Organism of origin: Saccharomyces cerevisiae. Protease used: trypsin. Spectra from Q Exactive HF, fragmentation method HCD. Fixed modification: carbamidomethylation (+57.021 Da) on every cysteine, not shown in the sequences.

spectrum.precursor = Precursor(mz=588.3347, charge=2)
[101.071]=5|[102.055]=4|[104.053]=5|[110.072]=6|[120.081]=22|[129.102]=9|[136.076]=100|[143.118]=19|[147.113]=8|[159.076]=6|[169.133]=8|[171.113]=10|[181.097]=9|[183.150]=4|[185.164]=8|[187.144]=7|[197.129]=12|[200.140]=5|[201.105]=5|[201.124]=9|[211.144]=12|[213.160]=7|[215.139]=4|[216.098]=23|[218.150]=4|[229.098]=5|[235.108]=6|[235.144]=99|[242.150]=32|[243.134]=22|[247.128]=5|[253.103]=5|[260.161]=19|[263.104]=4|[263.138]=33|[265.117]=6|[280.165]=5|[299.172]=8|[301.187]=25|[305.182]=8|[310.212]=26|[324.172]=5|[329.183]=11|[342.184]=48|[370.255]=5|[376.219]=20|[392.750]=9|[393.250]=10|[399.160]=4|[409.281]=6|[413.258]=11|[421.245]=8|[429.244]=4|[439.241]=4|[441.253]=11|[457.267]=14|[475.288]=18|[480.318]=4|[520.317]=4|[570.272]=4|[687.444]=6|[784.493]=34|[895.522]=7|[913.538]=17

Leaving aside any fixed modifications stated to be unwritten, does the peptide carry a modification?
The answer is no.

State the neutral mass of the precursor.
The m/z less the proton mass (1.00728), all multiplied by 2, is 1174.655 Da.

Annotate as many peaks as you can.
* 147.113 = y1 +K
* 218.150 = y2 +A
* 305.182 = y3 +S
* 376.219 = y4 +A
* 475.288 = y5 +V
* 687.444 = y7 +VL
* 784.493 = y8 +P
* 392.750 = y8^2
* 913.538 = y9 +E
* 457.267 = y9^2
* 263.138 = b2 +YV
* 129.102 = y1-H2O
* 200.140 = y2-H2O
* 201.124 = y2-NH3
* 895.522 = y9-H2O
* 235.144 = a2
* 143.118 = internal-VA-CO
* 159.076 = internal-AS
* 169.133 = internal-PV-CO
* 171.113 = internal-VA
* 185.164 = internal-VL-CO
* 197.129 = internal-PV
* 213.160 = internal-VL
* 310.212 = internal-PVL
* 329.183 = internal-VASA
* 409.281 = internal-PVLV
* 480.318 = internal-PVLVA
* 102.055 = immonium E
* 136.076 = immonium Y

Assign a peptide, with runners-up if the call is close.
YVEPVLVASAK, probability 99%

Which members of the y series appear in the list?
y1, y2, y3, y4, y5, y7, y8 and y9.

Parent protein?
Large ribosomal subunit protein eL31A (RPL31A, P0C2H8), residues 92 to 102 (shared; other genes: 1).